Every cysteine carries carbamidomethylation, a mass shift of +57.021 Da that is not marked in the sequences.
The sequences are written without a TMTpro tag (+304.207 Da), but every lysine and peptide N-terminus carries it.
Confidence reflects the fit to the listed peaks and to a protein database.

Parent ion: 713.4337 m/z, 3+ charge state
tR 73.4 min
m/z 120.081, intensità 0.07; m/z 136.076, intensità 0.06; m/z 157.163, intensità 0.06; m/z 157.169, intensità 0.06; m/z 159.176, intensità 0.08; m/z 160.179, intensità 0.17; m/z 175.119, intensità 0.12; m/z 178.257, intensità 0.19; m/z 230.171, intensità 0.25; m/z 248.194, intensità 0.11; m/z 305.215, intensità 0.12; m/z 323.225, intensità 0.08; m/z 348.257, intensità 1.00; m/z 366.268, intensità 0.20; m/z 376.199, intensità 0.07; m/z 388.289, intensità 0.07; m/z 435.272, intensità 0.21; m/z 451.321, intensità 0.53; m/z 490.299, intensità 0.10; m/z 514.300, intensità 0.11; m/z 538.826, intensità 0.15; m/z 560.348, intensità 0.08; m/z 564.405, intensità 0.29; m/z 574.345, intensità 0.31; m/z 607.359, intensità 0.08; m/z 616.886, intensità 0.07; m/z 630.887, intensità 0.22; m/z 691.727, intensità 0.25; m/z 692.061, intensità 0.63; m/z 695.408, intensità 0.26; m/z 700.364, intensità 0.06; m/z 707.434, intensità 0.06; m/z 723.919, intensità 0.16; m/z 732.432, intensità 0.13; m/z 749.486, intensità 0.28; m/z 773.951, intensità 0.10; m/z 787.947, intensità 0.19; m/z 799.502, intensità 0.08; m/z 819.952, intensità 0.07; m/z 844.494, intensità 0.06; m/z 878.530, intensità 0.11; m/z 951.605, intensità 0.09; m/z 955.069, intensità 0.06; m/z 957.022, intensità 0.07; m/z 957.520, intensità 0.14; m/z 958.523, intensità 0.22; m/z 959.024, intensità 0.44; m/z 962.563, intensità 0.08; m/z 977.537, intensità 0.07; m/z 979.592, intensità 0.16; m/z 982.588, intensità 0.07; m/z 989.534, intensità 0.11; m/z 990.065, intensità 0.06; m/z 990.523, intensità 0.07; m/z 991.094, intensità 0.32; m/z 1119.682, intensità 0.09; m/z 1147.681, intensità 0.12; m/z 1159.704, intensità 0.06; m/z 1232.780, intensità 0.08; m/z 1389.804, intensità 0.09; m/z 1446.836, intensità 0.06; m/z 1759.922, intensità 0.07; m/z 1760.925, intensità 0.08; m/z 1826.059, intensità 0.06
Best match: LRELYPALEGQLK
Confidence: 99%
Theoretical neutral mass: 2137.2756 Da; Error: +1.7 ppm; Share of listed intensity explained: 38%; Bond coverage: 8 of 12; Source protein: UDP-glucose:glycoprotein glucosyltransferase 1 (Uggt1, Q6P5E4); Neutral mass: 2137.279 Da; Order taken from the database: L1-Y5
Peak annotations:
136.08 immonium Y
305.22 intact tag
451.32 y1
490.30 b5++
538.83 b6++
564.41 y2
574.35 b7++
630.89 b8++
695.41 b9++
707.43 p-H2O+++
723.92 b10++
749.49 y4
773.95 y11-H2O++
787.95 b11++
799.50 b4-NH3
844.49 b12++
878.53 y5
962.56 b5-NH3
979.59 b5
1119.68 a7
1147.68 b7
1159.70 y8
1389.80 b9
1446.84 b10

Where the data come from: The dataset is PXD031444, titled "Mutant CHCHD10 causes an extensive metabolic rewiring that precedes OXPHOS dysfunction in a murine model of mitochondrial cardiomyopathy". The sample analysed here came from Mus musculus. Experimental condition: material: heart. Digestion protease: trypsin. Precursors were fragmented using HCD; instrument: Orbitrap Fusion Lumos.